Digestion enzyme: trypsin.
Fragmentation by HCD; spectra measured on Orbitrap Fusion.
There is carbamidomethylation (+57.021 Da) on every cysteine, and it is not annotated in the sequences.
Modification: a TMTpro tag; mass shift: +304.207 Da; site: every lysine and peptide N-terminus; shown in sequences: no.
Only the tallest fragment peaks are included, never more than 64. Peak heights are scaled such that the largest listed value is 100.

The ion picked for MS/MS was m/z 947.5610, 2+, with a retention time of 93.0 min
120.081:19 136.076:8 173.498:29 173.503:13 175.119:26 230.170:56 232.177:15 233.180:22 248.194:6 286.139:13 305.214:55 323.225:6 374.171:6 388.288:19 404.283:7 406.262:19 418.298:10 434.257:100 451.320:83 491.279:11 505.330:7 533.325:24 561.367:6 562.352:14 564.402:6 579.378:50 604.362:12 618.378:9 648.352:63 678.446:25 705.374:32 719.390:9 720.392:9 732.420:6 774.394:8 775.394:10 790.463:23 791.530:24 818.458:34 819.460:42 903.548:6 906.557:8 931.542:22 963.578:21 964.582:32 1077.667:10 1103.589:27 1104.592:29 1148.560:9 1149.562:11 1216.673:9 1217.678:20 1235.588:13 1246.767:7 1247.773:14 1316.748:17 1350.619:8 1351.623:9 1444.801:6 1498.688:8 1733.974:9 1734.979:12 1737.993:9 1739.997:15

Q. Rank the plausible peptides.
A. EVDGLIGDLVQK, probability 99%

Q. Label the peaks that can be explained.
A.
m/z 286.139: DGL internal
m/z 305.214: whole tag
m/z 406.262: a1
m/z 434.257: b1
m/z 451.320: y1
m/z 505.330: a2
m/z 533.325: b2
m/z 561.367: y2-H2O
m/z 562.352: y2-NH3
m/z 579.378: y2
m/z 648.352: b3
m/z 678.446: y3
m/z 705.374: b4
m/z 790.463: a5
m/z 791.530: y4
m/z 818.458: b5
m/z 903.548: a6
m/z 906.557: y5
m/z 931.542: b6
m/z 963.578: y6
m/z 1103.589: b8
m/z 1104.592: b8 M+1
m/z 1216.673: b9
m/z 1246.767: y9

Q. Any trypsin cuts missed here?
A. It has none.